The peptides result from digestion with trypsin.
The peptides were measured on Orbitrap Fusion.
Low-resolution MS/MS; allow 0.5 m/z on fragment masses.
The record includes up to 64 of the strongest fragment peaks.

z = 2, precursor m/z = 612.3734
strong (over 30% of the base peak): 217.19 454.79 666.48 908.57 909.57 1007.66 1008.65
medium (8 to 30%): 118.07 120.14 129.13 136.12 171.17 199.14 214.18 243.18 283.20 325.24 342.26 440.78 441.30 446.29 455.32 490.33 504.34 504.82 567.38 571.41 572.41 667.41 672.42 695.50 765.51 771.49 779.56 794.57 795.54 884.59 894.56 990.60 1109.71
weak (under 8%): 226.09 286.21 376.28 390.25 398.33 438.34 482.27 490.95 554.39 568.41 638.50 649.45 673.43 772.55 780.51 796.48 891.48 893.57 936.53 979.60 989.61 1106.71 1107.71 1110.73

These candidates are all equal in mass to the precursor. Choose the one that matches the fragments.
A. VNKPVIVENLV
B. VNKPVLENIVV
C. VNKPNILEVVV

Option: C; peptide: VNKPNILEVVV. How many b and y ions match? 4 for A, 10 for B and 12 for C.

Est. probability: 0.99
Ion assignments: 118.07 y1, 199.14 y2-H2O, 214.18 b2, 217.19 y2, 325.24 b3-NH3, 342.26 b3, 390.25 b7^2, 454.79 b8^2, 504.34 b9^2, 638.50 a6, 649.45 b6-NH3, 666.48 b6, 667.41 b6 M+1, 779.56 b7, 780.51 b7 M+1, 891.48 b8-NH3, 908.57 b8, 909.57 b8 M+1, 979.60 a9, 989.61 b9-H2O, 990.60 b9-NH3, 1007.66 b9, 1008.65 b9 M+1